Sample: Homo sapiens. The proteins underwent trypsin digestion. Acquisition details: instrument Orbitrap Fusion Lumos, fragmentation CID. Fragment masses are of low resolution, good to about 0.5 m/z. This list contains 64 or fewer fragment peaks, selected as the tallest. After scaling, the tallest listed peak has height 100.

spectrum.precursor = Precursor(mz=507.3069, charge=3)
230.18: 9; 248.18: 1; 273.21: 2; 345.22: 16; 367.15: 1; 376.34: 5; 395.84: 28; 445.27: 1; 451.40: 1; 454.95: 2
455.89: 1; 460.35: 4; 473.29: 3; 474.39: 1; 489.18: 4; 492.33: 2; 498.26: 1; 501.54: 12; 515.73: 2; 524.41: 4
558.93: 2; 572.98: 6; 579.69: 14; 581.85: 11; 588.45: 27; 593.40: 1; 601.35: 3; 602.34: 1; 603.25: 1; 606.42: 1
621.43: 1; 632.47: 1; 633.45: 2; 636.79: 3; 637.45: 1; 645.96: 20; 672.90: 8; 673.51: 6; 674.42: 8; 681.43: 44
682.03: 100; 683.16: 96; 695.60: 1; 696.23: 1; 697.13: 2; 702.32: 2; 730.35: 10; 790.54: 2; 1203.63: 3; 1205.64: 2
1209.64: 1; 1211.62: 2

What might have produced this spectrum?
1) [+229.1629]-DQQEGK[+229.1629]K[+229.1629] - 99%

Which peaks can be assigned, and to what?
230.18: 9 ?; 248.18: 1 ?; 273.21: 2 ?; 345.22: 16 b1+; 367.15: 1 ?; 376.34: 5 y1+; 395.84: 28 y3++; 445.27: 1 ?; 451.40: 1 ?; 454.95: 2 ?
455.89: 1 ?; 460.35: 4 y4++; 473.29: 3 b2+; 474.39: 1 b2+ M+1; 489.18: 4 ?; 492.33: 2 ?; 498.26: 1 ?; 501.54: 12 prec-H2O+++; 515.73: 2 ?; 524.41: 4 y5++
558.93: 2 ?; 572.98: 6 b6++; 579.69: 14 y6-H2O++ or y6-NH3++; 581.85: 11 ?; 588.45: 27 y6++; 593.40: 1 ?; 601.35: 3 b3+; 602.34: 1 b3+ M+1; 603.25: 1 ?; 606.42: 1 ?
621.43: 1 ?; 632.47: 1 ?; 633.45: 2 ?; 636.79: 3 ?; 637.45: 1 ?; 645.96: 20 ?; 672.90: 8 ?; 673.51: 6 ?; 674.42: 8 ?; 681.43: 44 ?
682.03: 100 ?; 683.16: 96 ?; 695.60: 1 ?; 696.23: 1 ?; 697.13: 2 ?; 702.32: 2 ?; 730.35: 10 b4+; 790.54: 2 ?; 1203.63: 3 ?; 1205.64: 2 ?
1209.64: 1 ?; 1211.62: 2 ?

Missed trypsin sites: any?
Count: 1. Location: after K6.